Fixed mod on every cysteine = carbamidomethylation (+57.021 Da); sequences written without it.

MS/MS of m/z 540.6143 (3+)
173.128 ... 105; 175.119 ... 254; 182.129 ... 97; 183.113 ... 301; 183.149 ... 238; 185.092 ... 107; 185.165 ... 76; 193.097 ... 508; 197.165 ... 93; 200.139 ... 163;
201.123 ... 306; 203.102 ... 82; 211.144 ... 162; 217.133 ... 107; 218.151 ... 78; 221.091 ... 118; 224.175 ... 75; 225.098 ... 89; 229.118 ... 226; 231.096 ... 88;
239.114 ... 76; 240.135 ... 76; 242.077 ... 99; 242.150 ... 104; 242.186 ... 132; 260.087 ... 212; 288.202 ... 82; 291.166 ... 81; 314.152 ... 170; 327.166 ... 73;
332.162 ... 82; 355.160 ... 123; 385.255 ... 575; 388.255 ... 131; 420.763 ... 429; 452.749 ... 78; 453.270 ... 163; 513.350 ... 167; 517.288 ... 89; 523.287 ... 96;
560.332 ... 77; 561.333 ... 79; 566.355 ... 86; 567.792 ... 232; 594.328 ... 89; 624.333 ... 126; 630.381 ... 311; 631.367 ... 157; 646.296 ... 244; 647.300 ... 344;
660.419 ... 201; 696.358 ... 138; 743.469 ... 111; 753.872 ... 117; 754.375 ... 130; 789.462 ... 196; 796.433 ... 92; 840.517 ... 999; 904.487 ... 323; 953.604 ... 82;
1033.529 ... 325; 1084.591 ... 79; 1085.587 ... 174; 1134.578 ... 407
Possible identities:
1. IDGSLTEDEFKPLR, 99%
Formula: C71H114N18O25
Theoretical neutral mass: 1618.8203 Da
Precursor mass error: +0.5 ppm
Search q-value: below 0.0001
Protein: Sulfite reductase, putative (SPO2634, Q5LQ62)
Taxon: Ruegeria pomeroyi
Residues whose order the peaks leave open: G3-S4
Assigned peaks: y1 (175.119) | a2 (201.123) | b2 (229.118) | int(DGS-H2O) (242.077) | int(DGS) (260.087) | y2 (288.202) | b4-H2O (355.160) | y3 (385.255) | y7++ (452.749) | y4 (513.350) | y9++ (567.792) | y10++ (624.333) | y5 (660.419) | y12++ (696.358) | y13++ (753.872) | y13++ 13C (754.375) | y6 (789.462) | y7 (904.487) | y8 (1033.529) | y9 (1134.578)
Another precursor seems to contribute: KLPILEIGAK/2 at m/z 541.35, with y2 (218.151) | b2 (242.186) | y4 (388.255) | y6 (630.381) | y7 (743.469) | y8 (840.517) | y9 (953.604)

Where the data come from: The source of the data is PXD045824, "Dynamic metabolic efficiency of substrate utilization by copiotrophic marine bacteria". Species listed for the study: Alteromonas macleodii and Ruegeria pomeroyi DSS-3. Conditions of this sample: strain: DSS-3; material: cells; medium: acetate. Digested with trypsin. The mass spectrometer used for acquisition was Orbitrap Fusion.